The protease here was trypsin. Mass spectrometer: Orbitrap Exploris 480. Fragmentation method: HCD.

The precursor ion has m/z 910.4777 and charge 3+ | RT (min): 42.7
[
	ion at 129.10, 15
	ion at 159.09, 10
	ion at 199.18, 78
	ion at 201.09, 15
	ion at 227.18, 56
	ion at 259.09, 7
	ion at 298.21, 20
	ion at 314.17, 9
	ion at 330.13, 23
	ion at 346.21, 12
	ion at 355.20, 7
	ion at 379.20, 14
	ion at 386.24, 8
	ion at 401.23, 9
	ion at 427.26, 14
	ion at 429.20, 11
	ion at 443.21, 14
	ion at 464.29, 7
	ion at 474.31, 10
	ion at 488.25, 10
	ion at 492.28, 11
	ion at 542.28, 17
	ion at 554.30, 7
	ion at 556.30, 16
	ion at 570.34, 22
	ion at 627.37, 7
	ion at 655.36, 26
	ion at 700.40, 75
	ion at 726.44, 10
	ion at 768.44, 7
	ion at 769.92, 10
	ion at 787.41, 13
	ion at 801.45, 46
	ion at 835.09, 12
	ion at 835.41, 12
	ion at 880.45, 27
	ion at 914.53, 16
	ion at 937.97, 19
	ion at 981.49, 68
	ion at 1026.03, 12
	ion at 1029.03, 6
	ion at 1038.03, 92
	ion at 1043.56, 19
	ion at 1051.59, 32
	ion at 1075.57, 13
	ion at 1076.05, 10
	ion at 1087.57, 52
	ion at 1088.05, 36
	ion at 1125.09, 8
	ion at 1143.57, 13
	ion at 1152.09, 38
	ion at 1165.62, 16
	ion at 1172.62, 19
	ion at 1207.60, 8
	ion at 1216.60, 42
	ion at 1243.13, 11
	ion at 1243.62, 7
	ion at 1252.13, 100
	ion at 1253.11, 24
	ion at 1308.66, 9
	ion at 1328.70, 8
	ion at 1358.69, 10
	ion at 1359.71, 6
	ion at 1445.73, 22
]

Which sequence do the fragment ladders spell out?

The uncharged mass of the precursor at m/z 910.4777 (3+) is 2728.411 Da.

The y series is read from the C-terminus and starts from water plus a proton (19.018):
y? 346.21: +327.19 = a gap, left open
y? 474.31: +128.10 = K
y? 700.40: +226.09 = possibly E + P
y? 801.45: +101.05 = T
y? 914.53: +113.08 = L/I
y? 1043.56: +129.03 = E
y? 1172.62: +129.06 = E
y? 1358.69: +186.07 = W
y? 1445.73: +87.04 = S
What is left from the last y ion to MH+: 1283.69 = a gap, left open

b ions, from the N-terminus, starting at a proton (1.007):
b2 227.18: +226.17 = a mass that would fit L/I + L/I
b3 298.21: +71.03 = A
b4 427.26: +129.05 = E
b5 556.30: +129.04 = E
b6 655.36: +99.06 = V
b7 768.44: +113.08 = L/I

The complement of y 1445.73 lies 516.26 from b 768.44: a gap, left open

The steps fix [226.17 Da]AEEVL[516.26 Da]SWEELT[226.09 Da]K[327.19 Da], where a mass stands for residues that they leave open. Mass does not tell L from I, so L stands for either.

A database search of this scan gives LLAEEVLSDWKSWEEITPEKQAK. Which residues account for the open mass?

- LL: calculated 226.168, observed 226.17
- SDWK: calculated 516.233, observed 516.26
- PE: calculated 226.095, observed 226.09
- QAK: calculated 327.191, observed 327.19
Calculated mass 2728.396 Da; observed 2728.411 Da.

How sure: almost certain
Assignments: 346.21: y(3) | 474.31: y(4) | 700.40: y(6) | 801.45: y(7) | 401.23: y(7)++ | 914.53: y(8) | 1043.56: y(9) | 1172.62: y(10) | 1358.69: y(11) | 1445.73: y(12) | 787.41: y(13)++ | 880.45: y(14)++ | 937.97: y(15)++ | 981.49: y(16)++ | 1038.03: y(17)++ | 1087.57: y(18)++ | 1152.09: y(19)++ | 1216.60: y(20)++ | 1252.13: y(21)++ | 1308.66: y(22)++ | 227.18: b(2) | 298.21: b(3) | 427.26: b(4) | 556.30: b(5) | 655.36: b(6) | 768.44: b(7) | 129.10: y(1)-H2O | 1029.03: y(17)-H2O++ | 1143.57: y(19)-NH3++ | 1207.60: y(20)-H2O++ | 1243.13: y(21)-H2O++ | 1243.62: y(21)-NH3++ | 835.41: b(14)-NH3++ | 199.18: a(2) | 627.37: a(6) | 201.09: internal AE | 259.09: internal EE | 314.17: internal LAE | 330.13: internal AEE | 355.20: internal PEK | 429.20: internal AEEV | 443.21: internal LAEE | 554.30: internal PEKQA | 159.09: imm. W